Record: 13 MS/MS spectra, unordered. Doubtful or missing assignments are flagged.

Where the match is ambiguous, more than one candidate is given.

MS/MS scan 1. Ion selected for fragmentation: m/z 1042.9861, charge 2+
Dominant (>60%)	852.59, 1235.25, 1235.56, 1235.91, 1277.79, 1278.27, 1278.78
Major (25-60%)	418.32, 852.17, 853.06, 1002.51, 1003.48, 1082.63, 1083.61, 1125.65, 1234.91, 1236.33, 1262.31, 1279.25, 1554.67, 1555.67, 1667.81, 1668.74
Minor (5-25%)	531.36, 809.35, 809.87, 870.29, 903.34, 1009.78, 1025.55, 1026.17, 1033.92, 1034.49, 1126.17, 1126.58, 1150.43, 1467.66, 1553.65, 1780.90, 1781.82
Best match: (itraq8)-LISWYDN(deam)EYGYSNR (confidence 0.25) or (itraq8)-LISWYDNEYGYSN(deam)R (confidence 0.15)
Matched peaks, assuming the first:
m/z 418.32: b1
m/z 531.36: b2
m/z 1003.48: y8
m/z 1033.92: prec-18^2
m/z 1082.63: b6
m/z 1083.61: b6 M+1
m/z 1467.66: y11
m/z 1554.67: y12
m/z 1555.67: y12 M+1
m/z 1667.81: y13
m/z 1668.74: y13 M+1

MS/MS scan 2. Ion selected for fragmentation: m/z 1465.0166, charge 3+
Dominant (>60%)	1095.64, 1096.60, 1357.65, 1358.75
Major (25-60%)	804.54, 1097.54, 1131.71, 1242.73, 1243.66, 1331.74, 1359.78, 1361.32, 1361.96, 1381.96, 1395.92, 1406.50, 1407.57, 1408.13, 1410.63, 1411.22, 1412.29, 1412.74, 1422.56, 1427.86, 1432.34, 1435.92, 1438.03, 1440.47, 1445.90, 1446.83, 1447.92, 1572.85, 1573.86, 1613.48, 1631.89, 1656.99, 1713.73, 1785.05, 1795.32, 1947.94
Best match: (itraq8)-SLGQNPTEAELQDM(ox)INEVDADGN(deam)GTIDFPEFLTMMAR selected as M+2 (confidence 0.30) or (itraq8)-SLGQNPTEAELQDM(ox)IN(deam)EVDADGNGTIDFPEFLTMMAR selected as M+2 (confidence 0.15)
Matched peaks, assuming the first:
m/z 804.54: b5
m/z 1095.64: y9
m/z 1096.60: y9 M+1
m/z 1131.71: b8
m/z 1242.73: y10
m/z 1243.66: y10 M+1
m/z 1331.74: b10
m/z 1357.65: y11
m/z 1358.75: y11 M+1
m/z 1427.86: b11-17
m/z 1572.85: b12
m/z 1573.86: b12 M+1
m/z 1947.94: b15

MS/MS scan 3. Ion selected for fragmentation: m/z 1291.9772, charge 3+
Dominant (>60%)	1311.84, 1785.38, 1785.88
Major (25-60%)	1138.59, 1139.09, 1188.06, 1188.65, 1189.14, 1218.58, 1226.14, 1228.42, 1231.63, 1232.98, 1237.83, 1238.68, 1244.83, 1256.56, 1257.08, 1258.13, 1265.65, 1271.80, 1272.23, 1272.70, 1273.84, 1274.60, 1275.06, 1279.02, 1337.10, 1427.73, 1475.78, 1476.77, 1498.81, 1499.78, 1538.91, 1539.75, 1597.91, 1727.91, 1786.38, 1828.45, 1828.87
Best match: (itraq8)-DIENQYETQITQIEHEVSSSGQEVQSSAK(itraq8) selected as M+1 (confidence 0.25) or (itraq8)-DIENQYETQITQIEHEVSSSGQEVQ(deam)SSAK(itraq8) (confidence 0.05)
Matched peaks, assuming the first:
m/z 1138.59: b16^2
m/z 1188.06: b17^2
m/z 1231.63: b18^2
m/z 1237.83: y9
m/z 1238.68: y9 M+1
m/z 1475.78: b23^2
m/z 1498.81: y12
m/z 1499.78: y12 M+1
m/z 1538.91: b10
m/z 1539.75: b10 M+1
m/z 1597.91: y13

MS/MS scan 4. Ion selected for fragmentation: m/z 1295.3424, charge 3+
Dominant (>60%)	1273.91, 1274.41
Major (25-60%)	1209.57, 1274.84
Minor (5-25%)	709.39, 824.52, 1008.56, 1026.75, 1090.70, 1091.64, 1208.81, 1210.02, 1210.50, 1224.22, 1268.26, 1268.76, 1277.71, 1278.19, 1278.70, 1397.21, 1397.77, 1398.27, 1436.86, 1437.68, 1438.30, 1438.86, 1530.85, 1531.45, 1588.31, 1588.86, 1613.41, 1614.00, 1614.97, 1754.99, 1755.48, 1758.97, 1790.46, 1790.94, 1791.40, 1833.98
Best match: (itraq8)-AAFDDAIAELDTLSEESYK(itraq8)DSTLIM(ox)QLLR selected as M+1 (confidence 0.45) or (itraq8)-AAFDDAIAELDTLSEESYK(itraq8)DSTLIM(ox)Q(deam)LLR (confidence 0.05)
Matched peaks, assuming the first:
m/z 709.39: b4
m/z 824.52: b5
m/z 1008.56: b7
m/z 1090.70: y9
m/z 1091.64: y9 M+1
m/z 1208.81: b9
m/z 1224.22: y18^2
m/z 1397.21: b20^2
m/z 1436.86: b11
m/z 1438.30: y22^2
m/z 1588.31: y25^2

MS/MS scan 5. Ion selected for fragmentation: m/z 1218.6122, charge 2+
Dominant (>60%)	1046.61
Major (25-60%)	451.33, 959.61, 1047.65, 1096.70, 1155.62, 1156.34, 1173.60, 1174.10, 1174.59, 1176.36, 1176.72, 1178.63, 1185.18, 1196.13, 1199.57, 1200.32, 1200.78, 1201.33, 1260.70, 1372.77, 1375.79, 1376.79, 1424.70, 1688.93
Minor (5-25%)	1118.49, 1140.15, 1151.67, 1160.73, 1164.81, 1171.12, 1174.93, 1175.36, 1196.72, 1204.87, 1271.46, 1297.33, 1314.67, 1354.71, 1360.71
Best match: TAFDEAIAELDTLSEESYK(itraq8) (confidence 0.80)
Matched peaks:
m/z 451.33: y1
m/z 959.61: y5
m/z 1046.61: y6
m/z 1047.65: y6 M+1
m/z 1176.72: b11
m/z 1260.70: y8
m/z 1372.77: b13-18
m/z 1375.79: y9
m/z 1376.79: y9 M+1
m/z 1688.93: y12

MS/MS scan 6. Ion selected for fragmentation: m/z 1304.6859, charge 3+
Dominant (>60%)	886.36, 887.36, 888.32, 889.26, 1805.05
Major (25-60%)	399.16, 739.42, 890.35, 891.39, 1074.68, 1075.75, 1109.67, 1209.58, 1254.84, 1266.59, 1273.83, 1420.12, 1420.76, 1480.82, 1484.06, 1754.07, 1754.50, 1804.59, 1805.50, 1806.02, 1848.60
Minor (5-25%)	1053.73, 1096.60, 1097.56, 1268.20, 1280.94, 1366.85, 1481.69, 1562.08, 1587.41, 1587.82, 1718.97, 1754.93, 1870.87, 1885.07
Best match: (itraq8)-TAFDEAIAELDTLSEESYK(itraq8)DSTLIMQLLR selected as M+1 (confidence 0.40) or (itraq8)-TAFDEAIAELDTLSEESYK(itraq8)DSTLIMQ(deam)LLR (confidence 0.10)
Matched peaks, assuming the first:
m/z 739.42: b4
m/z 886.36: y7
m/z 887.36: y20^3
m/z 891.39: b14^2
m/z 1074.68: y9
m/z 1075.75: y9 M+1
m/z 1096.60: y26^3
m/z 1273.83: y19^2
m/z 1480.82: b11
m/z 1481.69: b11 M+1

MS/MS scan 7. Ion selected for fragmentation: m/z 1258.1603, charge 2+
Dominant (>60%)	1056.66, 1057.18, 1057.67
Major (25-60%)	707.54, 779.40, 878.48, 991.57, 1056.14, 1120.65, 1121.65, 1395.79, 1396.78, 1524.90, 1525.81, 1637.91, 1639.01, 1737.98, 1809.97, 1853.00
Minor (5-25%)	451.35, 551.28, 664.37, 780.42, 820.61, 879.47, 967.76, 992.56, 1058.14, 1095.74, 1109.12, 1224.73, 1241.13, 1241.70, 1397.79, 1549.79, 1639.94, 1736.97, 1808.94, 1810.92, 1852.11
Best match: LGEHNIDVLEGNEQFINAAK(itraq8) (confidence 0.99)
Monoisotopic mass: 2514.3021 Da; Cleavages seen: 12 of 19; Source protein: Trypsin (P00761)
Matched peaks:
m/z 451.35: y1
m/z 551.28: b5
m/z 664.37: b6
m/z 707.54: y4
m/z 779.40: b7
m/z 780.42: b7 M+1
m/z 820.61: y5
m/z 878.48: b8
m/z 879.47: b8 M+1
m/z 967.76: y6
m/z 991.57: b9
m/z 992.56: b9 M+1
m/z 1095.74: y7
m/z 1120.65: b10
m/z 1121.65: b10 M+1
m/z 1224.73: y8
m/z 1395.79: y10
m/z 1396.78: y10 M+1
m/z 1524.90: y11
m/z 1525.81: y11 M+1
m/z 1637.91: y12
m/z 1639.01: y12 M+1
m/z 1736.97: y13
m/z 1737.98: y13 M+1
m/z 1808.94: b16
m/z 1809.97: b16 M+1
m/z 1852.11: y14
m/z 1853.00: y14 M+1

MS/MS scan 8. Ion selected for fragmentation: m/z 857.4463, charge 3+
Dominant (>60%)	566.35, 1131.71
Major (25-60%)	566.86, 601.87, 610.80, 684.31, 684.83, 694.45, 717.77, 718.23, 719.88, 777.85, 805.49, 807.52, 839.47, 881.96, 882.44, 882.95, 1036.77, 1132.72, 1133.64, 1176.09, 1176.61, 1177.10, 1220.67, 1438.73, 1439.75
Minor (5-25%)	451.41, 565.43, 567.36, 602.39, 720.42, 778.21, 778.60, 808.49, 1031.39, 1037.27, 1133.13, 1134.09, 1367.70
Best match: (itraq8)-DATNVGDEGGFAPNILENK(itraq8) selected as M+1 (confidence 0.75) or (itraq8)-DATNVGDEGGFAPN(deam)ILENK(itraq8) (confidence 0.10)
Source protein: Alpha-enolase (Eno1, P17182)
Matched peaks, assuming the first:
m/z 451.41: y1
m/z 565.43: y2
m/z 566.35: y7^2
m/z 601.87: b10-18^2 or y8^2
m/z 610.80: b10^2
m/z 684.31: b11^2
m/z 694.45: y3
m/z 719.88: b12^2
m/z 805.49: b5
m/z 807.52: y4
m/z 808.49: y4 M+1
m/z 881.96: b15^2
m/z 1131.71: y7
m/z 1132.72: y7 M+1
m/z 1220.67: b10
m/z 1367.70: b11
m/z 1438.73: b12
m/z 1439.75: b12 M+1

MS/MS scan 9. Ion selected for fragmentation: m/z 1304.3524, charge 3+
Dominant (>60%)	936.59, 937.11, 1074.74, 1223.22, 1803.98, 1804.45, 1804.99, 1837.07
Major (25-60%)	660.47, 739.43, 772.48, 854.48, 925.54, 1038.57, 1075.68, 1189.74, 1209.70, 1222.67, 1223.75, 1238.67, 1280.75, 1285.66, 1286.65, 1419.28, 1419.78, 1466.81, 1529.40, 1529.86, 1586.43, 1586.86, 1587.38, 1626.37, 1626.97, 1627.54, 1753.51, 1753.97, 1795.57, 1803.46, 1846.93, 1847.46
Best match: (itraq8)-TAFDDAIAELDTLN(deam)EDSYK(itraq8)DSTLIMQLLR (confidence 0.80)
Matched peaks:
m/z 660.47: y5
m/z 739.43: b4
m/z 854.48: b5
m/z 925.54: b6
m/z 936.59: y13^2
m/z 1038.57: b7
m/z 1074.74: y9
m/z 1075.68: y9 M+1
m/z 1189.74: y10
m/z 1223.22: y18^2
m/z 1238.67: b9
m/z 1280.75: y19^2
m/z 1419.28: b20^2
m/z 1466.81: b11
m/z 1529.40: y24^2
m/z 1586.86: y25^2
m/z 1626.37: b24^2
m/z 1753.51: y28^2

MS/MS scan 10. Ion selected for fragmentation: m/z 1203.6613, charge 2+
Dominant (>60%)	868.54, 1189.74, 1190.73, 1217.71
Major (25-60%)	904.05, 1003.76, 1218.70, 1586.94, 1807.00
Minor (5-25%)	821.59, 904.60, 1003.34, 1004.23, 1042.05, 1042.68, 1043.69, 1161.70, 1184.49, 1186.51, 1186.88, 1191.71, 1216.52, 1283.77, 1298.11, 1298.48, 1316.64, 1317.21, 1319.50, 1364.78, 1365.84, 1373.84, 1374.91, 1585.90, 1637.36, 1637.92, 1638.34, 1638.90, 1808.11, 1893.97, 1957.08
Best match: RTVAAPSVFIFPPSDEQLK(itraq8) (confidence 0.60)
Matched peaks:
m/z 821.59: y4
m/z 1042.68: b10
m/z 1043.69: b10 M+1
m/z 1161.70: a11
m/z 1189.74: b11
m/z 1190.73: b11 M+1
m/z 1217.71: y8
m/z 1218.70: y8 M+1
m/z 1364.78: y9
m/z 1585.90: b15
m/z 1586.94: b15 M+1

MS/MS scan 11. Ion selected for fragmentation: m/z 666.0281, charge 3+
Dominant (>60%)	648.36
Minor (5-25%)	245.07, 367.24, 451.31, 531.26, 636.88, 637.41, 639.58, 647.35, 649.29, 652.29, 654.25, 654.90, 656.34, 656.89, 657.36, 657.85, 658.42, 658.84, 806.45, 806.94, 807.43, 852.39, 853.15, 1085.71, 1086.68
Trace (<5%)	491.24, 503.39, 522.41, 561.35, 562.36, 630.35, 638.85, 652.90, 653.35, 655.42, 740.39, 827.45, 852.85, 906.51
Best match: ALTVPELTQQMFDAK(itraq8) (confidence 0.90)
Monoisotopic mass: 1995.0654 Da; Cleavages seen: 5 of 14
Matched peaks:
m/z 367.24: b4-18
m/z 451.31: y1
m/z 636.88: y8^2
m/z 637.41: y3
m/z 806.45: y11^2
m/z 906.51: y13^2

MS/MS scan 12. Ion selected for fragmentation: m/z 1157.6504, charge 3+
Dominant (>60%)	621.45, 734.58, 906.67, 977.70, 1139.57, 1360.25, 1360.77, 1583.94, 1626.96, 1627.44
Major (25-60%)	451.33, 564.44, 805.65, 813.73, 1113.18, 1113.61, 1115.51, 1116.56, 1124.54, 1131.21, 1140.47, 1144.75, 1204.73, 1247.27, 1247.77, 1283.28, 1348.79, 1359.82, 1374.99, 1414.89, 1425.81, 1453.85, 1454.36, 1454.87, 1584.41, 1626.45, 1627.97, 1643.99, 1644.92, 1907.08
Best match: (itraq8)-SGDAPITVQQ(deam)LGTAYVSATTGAVATALGLK(itraq8) (confidence 0.35) or (itraq8)-SGDAPITVQ(deam)QLGTAYVSATTGAVATALGLK(itraq8) (confidence 0.30) or (itraq8)-SGDAPITVQQLGTAYVSATTGAVATALGLK(itraq8) selected as M+1 (confidence 0.05)
Matched peaks, assuming the first:
m/z 451.33: y1
m/z 564.44: y2
m/z 621.45: y3
m/z 734.58: y4
m/z 805.65: y5
m/z 906.67: y6
m/z 977.70: y7
m/z 1204.73: y10
m/z 1247.77: b23^2
m/z 1283.28: b24^2
m/z 1360.25: b26-18^2
m/z 1425.81: b27^2
m/z 1454.36: y27^2 or b28^2
m/z 1626.96: b14-18
m/z 1907.08: b16

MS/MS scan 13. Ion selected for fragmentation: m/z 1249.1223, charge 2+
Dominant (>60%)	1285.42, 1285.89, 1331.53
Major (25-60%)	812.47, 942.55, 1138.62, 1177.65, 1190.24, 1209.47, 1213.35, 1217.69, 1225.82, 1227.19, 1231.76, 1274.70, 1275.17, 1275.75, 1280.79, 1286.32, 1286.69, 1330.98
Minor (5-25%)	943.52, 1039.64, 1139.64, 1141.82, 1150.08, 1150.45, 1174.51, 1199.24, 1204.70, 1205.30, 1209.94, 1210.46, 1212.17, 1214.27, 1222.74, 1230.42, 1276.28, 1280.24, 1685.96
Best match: (itraq8)-AGYTDQVVIGMDVAASEFYR selected as M+1 (confidence 0.35)
Matched peaks:
m/z 812.47: b5
m/z 942.55: y8
m/z 943.52: y8 M+1
m/z 1039.64: b7
m/z 1138.62: b8
m/z 1139.64: b8 M+1

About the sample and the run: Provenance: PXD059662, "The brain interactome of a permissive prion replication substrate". Sample from Mus musculus. Sample conditions: material: brain; treatment: in vivo formaldehyde crosslinking (transcardiac perfusion); extract: anti-PrP immunoprecipitation eluate (HuM-D18 Fab), tryptic peptides. Digestion: trypsin. Mass spectrometer: Orbitrap Fusion. Fragmentation method: CID. Fragment tolerance: 0.5 m/z.